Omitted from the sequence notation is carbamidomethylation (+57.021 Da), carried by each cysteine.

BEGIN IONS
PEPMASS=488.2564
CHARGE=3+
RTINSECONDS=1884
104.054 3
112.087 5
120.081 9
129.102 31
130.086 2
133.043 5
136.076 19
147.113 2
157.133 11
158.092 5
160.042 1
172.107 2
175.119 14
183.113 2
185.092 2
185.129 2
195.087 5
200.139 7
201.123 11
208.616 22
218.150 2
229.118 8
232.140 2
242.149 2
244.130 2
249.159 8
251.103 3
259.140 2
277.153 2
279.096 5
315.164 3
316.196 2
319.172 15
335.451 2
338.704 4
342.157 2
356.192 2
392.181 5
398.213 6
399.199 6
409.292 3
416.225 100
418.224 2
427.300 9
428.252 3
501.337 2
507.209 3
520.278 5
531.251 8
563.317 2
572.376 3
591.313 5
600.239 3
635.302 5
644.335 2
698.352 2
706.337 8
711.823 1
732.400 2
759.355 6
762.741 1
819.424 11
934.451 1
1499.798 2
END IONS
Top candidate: IAKDYLDLDPSGR (prob. 0.99)
Mods: none
Elemental formula: C64H103N17O22
Calculated monoisotopic mass: 1461.7464 Da
Share of listed intensity explained: 70%
Bond coverage: 9 of 12
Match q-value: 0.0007
Protein: Gelsolin (LOC106584171, A0A1S3PAL0)
Residues: 667-679
Organism: Salmo salar
Peak labels: y4 416.23 | y4(2+) 208.62 | imm Y 136.08 | y3 319.17 | y1 175.12 | a2 157.13 | int(LD-28) 201.12 | b7 819.42 | y5 531.25 | int(YL-28) 249.16 | int(LD) 229.12 | int(AK) 200.14 | y4-17 399.20 | y4-18 398.21 | int(DYL) 392.18 | b5 591.31 | int(KDYL) 520.28 | imm R-17 112.09 | int(DY) 279.10 | y1-17 158.09 | b4 428.25 | int(AKD) 315.16 | int(DY-28) 251.10 | int(DYLD) 507.21 | a5 563.32 | int(KD) 244.13 | b2 185.13 | y6 644.34 | int(YL) 277.15 | y2 232.14 | int(PS) 185.09

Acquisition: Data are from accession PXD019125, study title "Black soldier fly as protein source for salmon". Origin (species): Salmo salar. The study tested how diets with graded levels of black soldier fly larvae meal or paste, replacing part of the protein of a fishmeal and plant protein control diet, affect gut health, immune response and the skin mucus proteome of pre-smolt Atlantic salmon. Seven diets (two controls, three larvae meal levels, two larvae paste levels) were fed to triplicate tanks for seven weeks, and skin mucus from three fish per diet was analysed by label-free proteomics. Sample conditions: material: skin mucus; time: 7 weeks of feeding. Protease for the digest: trypsin. The peptide ions were fragmented by HCD; the mass spectrometer was Q Exactive.